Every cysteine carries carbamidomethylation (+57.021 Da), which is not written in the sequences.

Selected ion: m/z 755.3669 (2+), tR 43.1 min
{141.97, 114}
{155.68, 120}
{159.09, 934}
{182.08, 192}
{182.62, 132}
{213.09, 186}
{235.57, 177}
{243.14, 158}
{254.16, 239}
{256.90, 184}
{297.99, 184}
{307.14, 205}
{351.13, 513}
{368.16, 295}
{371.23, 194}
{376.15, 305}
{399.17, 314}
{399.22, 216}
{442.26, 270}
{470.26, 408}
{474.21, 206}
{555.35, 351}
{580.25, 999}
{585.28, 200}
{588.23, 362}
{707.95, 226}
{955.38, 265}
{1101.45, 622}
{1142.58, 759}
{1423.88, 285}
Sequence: LKELAPYDPDWY - high
Chemical formula: C73H100N14O21 | Theoretical neutral mass: 1508.7187 Da | Observed mass: 1508.719 Da | Peptide ends: one end was not made by the enzyme | Order taken from the database: L1-E3, L4-A5, P6-D8, P9-D10
Peak assignments: 159.09 (imm W), 182.08 (y1), 213.09 (int DP), 243.14 (int EL), 368.16 (y2), 371.23 (b3), 376.15 (int PYD), 399.17 (int PDW), 442.26 (int KELA), 555.35 (b5), 580.25 (y4), 588.23 (int PYDPD), 955.38 (y7), 1142.58 (b10)

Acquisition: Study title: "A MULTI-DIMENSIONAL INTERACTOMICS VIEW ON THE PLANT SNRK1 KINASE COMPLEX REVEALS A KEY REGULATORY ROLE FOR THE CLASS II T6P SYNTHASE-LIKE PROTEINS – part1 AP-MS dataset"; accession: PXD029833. Sample species: Arabidopsis thaliana. The proteins had been digested by trypsin.